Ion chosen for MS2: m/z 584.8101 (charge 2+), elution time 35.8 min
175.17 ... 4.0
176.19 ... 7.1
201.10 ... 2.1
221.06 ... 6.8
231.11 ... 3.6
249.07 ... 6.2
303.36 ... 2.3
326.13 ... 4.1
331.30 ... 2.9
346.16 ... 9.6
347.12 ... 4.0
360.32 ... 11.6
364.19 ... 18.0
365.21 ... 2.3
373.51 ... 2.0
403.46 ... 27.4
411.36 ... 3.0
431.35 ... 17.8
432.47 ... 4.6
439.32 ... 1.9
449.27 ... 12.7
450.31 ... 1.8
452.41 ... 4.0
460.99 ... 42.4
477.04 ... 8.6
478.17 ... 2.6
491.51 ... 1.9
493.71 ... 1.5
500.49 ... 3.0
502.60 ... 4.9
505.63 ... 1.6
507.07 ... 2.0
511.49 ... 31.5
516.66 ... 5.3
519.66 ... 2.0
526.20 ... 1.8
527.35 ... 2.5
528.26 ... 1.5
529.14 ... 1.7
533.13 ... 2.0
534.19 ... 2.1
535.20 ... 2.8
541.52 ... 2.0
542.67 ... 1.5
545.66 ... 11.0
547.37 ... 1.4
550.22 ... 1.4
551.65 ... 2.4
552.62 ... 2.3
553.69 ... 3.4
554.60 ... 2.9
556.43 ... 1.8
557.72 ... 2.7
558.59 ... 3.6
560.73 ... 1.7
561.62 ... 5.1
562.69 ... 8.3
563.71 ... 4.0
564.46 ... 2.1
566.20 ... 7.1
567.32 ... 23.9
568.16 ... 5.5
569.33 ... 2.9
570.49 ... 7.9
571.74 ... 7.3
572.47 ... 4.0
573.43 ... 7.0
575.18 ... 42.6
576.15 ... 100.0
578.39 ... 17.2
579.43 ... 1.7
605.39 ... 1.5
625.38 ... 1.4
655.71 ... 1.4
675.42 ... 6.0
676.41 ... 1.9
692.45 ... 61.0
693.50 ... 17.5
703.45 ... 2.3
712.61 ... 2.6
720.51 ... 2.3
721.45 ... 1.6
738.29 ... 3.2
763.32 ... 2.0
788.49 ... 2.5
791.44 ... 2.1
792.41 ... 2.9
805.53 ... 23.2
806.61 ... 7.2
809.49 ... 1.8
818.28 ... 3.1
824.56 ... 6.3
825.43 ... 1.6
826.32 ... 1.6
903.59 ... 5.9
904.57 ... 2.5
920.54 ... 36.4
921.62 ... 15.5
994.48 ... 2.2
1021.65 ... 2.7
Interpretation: FTDINFAGKR
Probability correct: 99%
PTMs: none | Molecular formula: C53H81N15O15 | Theoretical neutral mass: 1167.6037 Da | Intensity explained: 63% | Backbone bonds with an ion: 9 of 9 | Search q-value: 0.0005
Assignments:
175.17,y1
231.11,b2-H2O
303.36,y2
346.16,b3-H2O
360.32,y3
364.19,b3
365.21,b3 isotope
403.46,y7++
431.35,y4
432.47,y4 isotope
449.27,a4
460.99,y8++
511.49,y9++
576.15,precursor-H2O++
578.39,y5
579.43,y5 isotope
675.42,y6-NH3
676.41,y6-NH3 isotope
692.45,y6
693.50,y6 isotope
788.49,y7-NH3
791.44,b7-H2O
792.41,b7-NH3
805.53,y7
806.61,y7 isotope
903.59,y8-NH3
904.57,y8-NH3 isotope
920.54,y8
921.62,y8 isotope
994.48,b9
1021.65,y9

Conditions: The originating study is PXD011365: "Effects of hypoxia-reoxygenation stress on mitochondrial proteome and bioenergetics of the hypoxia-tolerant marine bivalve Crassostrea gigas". The sample comes from Magallana gigas. Conditions of this sample: material: gill mitochondria. The peptides come from proteins digested with trypsin. Precursors were fragmented using CID. The fragment scans are low resolution (about ±0.5 m/z).